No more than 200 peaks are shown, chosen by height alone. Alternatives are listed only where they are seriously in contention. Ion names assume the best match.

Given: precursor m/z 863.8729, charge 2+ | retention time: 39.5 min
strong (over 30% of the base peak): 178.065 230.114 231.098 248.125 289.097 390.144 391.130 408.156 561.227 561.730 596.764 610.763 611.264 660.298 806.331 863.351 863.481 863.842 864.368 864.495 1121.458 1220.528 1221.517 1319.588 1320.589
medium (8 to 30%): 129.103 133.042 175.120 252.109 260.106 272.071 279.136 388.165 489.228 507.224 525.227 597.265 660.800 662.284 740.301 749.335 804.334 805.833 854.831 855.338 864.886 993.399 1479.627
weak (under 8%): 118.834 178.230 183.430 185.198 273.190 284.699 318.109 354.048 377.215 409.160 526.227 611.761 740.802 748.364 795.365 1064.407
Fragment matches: [(248.13, "y2 +QT"), (408.16, "y3 +C(cam)"), (507.22, "y4 +V"), (252.11, "b2 +HN"), (525.23, "b4 +C(cam)I"), (662.28, "b5 +H"), (993.40, "b8 +SED"), (1064.41, "b9 +A"), (1121.46, "b10 +G"), (561.23, "b10^2+"), (1220.53, "b11 +V"), (610.76, "b11^2+"), (1319.59, "b12 +V"), (660.30, "b12^2+"), (1479.63, "b13 +C(cam)"), (740.30, "b13^2+"), (804.33, "b14^2+ +Q"), (230.11, "y2-H2O"), (231.10, "y2-NH3"), (390.14, "y3-H2O"), (391.13, "y3-NH3"), (260.11, "int(VC(cam))"), (289.10, "int(C(cam)Q)"), (388.17, "int(NC(cam)I)"), (133.04, "immonium C(cam)"), (409.16, "y3 isotope"), (526.23, "b4 isotope"), (561.73, "b10^2+ isotope"), (611.26, "b11^2+ isotope"), (611.76, "b11^2+ 2nd isotope"), (660.80, "b12^2+ isotope"), (740.80, "b13^2+ isotope"), (1320.59, "b12 isotope")]
Peptide call: HNC(cam)IHSEDAGVVC(cam)QT
Reliability: 99%
Competing matches: none
Molecular formula: C68H107N23O26S2
Monoisotopic mass: 1725.7199 Da
Mass error: +6.6 ppm
Share of listed intensity explained: 63%
Backbone bonds with an ion: 10 of 14
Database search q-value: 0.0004
From protein: SRCR domain-containing protein (NEMVEDRAFT_v1g109213, A7S8Y4)
Neutral mass: 1725.731 Da
Cleavage: one end was not made by the enzyme
Residues the ladder does not order: H1-N2, C3-I4, S6-D8

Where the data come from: Organism of origin: Nematostella vectensis. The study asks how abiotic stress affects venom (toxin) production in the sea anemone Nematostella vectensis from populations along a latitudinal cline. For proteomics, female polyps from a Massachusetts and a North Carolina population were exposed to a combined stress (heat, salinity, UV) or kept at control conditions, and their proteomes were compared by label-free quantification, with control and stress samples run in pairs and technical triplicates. Experimental condition: material: whole polyps (3 females pooled); strain: North Carolina population; treatment: control (20 °C, normal conditions). Enzymatic digestion was performed using trypsin. Peptides were fragmented with HCD and the spectra were recorded on Q Exactive.